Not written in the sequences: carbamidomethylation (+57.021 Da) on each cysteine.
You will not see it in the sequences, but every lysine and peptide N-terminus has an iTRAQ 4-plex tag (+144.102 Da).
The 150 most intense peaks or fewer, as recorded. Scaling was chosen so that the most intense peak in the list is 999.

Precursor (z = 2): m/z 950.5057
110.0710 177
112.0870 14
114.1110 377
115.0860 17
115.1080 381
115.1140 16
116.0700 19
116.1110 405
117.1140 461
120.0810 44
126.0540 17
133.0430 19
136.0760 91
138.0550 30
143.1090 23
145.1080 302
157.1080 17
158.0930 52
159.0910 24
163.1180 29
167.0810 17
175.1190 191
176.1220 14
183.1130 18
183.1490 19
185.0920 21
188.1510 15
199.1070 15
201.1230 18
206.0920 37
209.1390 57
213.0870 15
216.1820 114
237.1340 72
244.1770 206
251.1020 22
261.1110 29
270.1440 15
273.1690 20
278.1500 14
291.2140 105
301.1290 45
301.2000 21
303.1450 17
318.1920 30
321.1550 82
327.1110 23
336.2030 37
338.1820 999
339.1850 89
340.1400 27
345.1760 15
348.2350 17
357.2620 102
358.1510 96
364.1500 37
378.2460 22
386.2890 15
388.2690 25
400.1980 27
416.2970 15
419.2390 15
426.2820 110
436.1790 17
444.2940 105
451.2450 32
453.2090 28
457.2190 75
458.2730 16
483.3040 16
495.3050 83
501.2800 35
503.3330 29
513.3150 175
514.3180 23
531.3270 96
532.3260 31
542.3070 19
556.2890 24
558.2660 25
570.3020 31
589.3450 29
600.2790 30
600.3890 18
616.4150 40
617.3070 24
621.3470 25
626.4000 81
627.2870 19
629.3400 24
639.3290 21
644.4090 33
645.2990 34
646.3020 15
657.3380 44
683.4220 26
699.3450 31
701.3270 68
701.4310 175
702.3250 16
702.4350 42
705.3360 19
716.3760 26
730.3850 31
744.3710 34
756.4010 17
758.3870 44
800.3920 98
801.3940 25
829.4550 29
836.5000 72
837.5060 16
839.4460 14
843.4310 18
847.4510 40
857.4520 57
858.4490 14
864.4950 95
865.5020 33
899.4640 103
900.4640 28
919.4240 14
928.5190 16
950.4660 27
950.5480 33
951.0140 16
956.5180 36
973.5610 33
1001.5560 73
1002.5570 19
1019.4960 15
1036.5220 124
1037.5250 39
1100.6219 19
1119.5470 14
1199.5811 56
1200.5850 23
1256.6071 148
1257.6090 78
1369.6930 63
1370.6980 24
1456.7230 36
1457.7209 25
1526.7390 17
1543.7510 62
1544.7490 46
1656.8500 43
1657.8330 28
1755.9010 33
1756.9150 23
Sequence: VLSSLGYHVVTFDYR
How sure: confident
Modified residues: only the fixed ones
Formula: C86[13C]3H134N21[15N]O24
Share of listed intensity explained: 80%
Cleavages seen: 14 of 14
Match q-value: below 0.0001
Organism: Mus musculus
Measured neutral mass: 1898.997 Da
Interpreted peaks:
- 110.0710: imm(H)
- 112.0870: imm(R-NH3)
- 114.1110: reporter
- 115.1080: reporter
- 115.1140: reporter
- 116.1110: reporter
- 117.1140: reporter
- 120.0810: imm(F)
- 136.0760: imm(Y)
- 145.1080: whole tag
- 157.1080: y1-H2O
- 158.0930: y1-NH3
- 175.1190: y1
- 176.1220: y1 isotope
- 183.1130: internal LS-H2O
- 201.1230: internal LS
- 209.1390: internal HV-CO
- 216.1820: a1
- 237.1340: internal HV
- 244.1770: b1
- 301.1290: internal YH
- 321.1550: y2-NH3
- 336.2030: internal HVV
- 338.1820: y2
- 339.1850: y2 isotope
- 345.1760: internal SSLG
- 357.2620: b2
- 358.1510: internal GYH
- 364.1500: internal TFD
- 400.1980: internal YHV
- 416.2970: a3
- 426.2820: b3-H2O
- 436.1790: y3-NH3
- 444.2940: b3
- 453.2090: y3
- 457.2190: internal GYHV
- 501.2800: b8^2+
- 503.3330: a4
- 513.3150: b4-H2O
- 514.3180: b4-H2O isotope
- 531.3270: b4
- 532.3260: b4 isotope
- 600.2790: y4
- 616.4150: a5
- 626.4000: b5-H2O
- 644.4090: b5
- 683.4220: b6-H2O
- 701.3270: y5
- 701.4310: b6
- 702.3250: y5 isotope
- 702.4350: b6 isotope
- 800.3920: y6
- 801.3940: y6 isotope
- 836.5000: a7
- 837.5060: a7 isotope
- 864.4950: b7
- 865.5020: b7 isotope
- 899.4640: y7
- 900.4640: y7 isotope
- 973.5610: a8
- 1001.5560: b8
- 1002.5570: b8 isotope
- 1019.4960: y8-NH3
- 1036.5220: y8
- 1037.5250: y8 isotope
- 1100.6219: b9
- 1199.5811: y9
- 1200.5850: y9 isotope
- 1256.6071: y10
- 1257.6090: y10 isotope
- 1369.6930: y11
- 1370.6980: y11 isotope
- 1456.7230: y12
- 1457.7209: y12 isotope
- 1526.7390: y13-NH3
- 1543.7510: y13
- 1544.7490: y13 isotope
- 1656.8500: y14

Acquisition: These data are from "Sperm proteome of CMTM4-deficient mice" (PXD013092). This one is from Mus musculus. Experimental condition: material: sperm; itraq mix: Cmtm4 knockout and wild type. The digest was prepared with trypsin. The data come from Q Exactive.